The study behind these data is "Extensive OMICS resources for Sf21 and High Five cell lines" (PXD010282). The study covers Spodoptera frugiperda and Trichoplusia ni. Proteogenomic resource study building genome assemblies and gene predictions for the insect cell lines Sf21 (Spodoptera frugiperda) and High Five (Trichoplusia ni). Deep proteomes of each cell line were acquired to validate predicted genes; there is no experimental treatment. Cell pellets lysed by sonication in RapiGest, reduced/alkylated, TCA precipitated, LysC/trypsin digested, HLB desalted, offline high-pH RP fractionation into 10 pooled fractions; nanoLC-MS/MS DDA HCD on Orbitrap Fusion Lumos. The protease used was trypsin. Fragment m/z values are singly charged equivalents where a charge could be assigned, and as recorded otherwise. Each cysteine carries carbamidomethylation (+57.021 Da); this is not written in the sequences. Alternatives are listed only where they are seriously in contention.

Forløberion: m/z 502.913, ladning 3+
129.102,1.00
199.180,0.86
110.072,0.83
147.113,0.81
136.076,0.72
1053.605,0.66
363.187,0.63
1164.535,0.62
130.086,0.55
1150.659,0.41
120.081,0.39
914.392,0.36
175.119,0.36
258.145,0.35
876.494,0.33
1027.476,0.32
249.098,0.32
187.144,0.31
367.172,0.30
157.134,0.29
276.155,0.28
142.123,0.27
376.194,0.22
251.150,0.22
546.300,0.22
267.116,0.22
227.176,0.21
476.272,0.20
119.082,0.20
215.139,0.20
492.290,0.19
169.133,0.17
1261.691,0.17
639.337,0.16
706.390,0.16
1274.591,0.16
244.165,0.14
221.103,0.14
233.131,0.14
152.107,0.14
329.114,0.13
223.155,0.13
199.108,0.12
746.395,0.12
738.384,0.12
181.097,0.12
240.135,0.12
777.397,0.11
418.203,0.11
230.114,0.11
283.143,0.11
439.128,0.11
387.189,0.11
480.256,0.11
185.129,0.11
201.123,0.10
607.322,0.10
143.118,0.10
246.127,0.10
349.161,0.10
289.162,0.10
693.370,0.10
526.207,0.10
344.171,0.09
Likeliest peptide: LTQHLCDYLSEK (confidence 99%)
Molecular formula: C65H103N17O22S; Share of listed intensity explained: 49%; Bond coverage: 9 of 11; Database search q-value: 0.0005; Protein match: Glycerate kinase (LOC118270795, A0A9R0ELB5); Position in protein: 311-322; Protein's organism: Spodoptera frugiperda; Precursor neutral mass: 1505.717 Da
Annotation:
y1-H2O	129.102
H immonium	110.072
y1	147.113
Y immonium	136.076
y3	363.187
y9	1164.535
y1-NH3	130.086
y7	914.392
y2-H2O	258.145
y8	1027.476
a2	187.144
internal-TQH	367.172
y2	276.155
y4	476.272
b2	215.139
y5	639.337
y10-H2O	1274.591
internal-CDY	439.128
b4	480.256
internal-TQH-H2O	349.161
internal-HLCD	526.207